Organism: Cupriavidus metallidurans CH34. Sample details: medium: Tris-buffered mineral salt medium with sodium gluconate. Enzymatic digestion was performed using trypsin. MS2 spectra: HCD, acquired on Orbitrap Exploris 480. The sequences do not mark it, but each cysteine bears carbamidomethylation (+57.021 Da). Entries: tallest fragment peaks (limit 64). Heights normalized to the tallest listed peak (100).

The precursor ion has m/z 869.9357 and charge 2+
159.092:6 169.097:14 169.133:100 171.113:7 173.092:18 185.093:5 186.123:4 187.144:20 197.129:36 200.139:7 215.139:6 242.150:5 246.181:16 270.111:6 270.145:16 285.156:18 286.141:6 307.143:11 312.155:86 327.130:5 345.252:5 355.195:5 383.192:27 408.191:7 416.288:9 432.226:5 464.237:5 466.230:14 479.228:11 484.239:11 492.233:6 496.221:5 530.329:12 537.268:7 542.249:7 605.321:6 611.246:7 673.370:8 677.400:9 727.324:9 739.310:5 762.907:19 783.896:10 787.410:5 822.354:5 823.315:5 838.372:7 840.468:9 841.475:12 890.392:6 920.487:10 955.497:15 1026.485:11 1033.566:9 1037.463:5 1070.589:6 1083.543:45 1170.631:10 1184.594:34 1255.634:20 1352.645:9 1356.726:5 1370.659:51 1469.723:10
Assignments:
b2	173.092
a3	242.150
y2	246.181
b3	270.145
int. NAV	285.156
int. VDA	286.141
int. PVD	312.155
y3	345.252
int. APVD	383.192
y4	416.288
int. FNAV	432.226
b5-H2O	466.230
b5	484.239
int. YFNA	496.221
y5	530.329
b6-H2O	537.268
y6	677.400
y15²⁺	783.896
y7	840.468
y8	955.497
y10	1083.543
y11	1184.594
y12	1255.634
y13-H2O	1352.645
y13	1370.659
y14	1469.723
Best candidate: TAPVDATGADYFNAVVK - 99%
PTMs: none
Chemical formula: C78H119N19O26
Precursor mass error: -0.3 ppm
Matched intensity: 53%
Protein: 2-amino-4-hydroxy-6-hydroxymethyldihydropteridine pyrophosphokinase (folK, Q1LJ88)
Protein's organism: Cupriavidus metallidurans
Order not fixed by the main ion series: T1-A2, G8-A9, V16-K17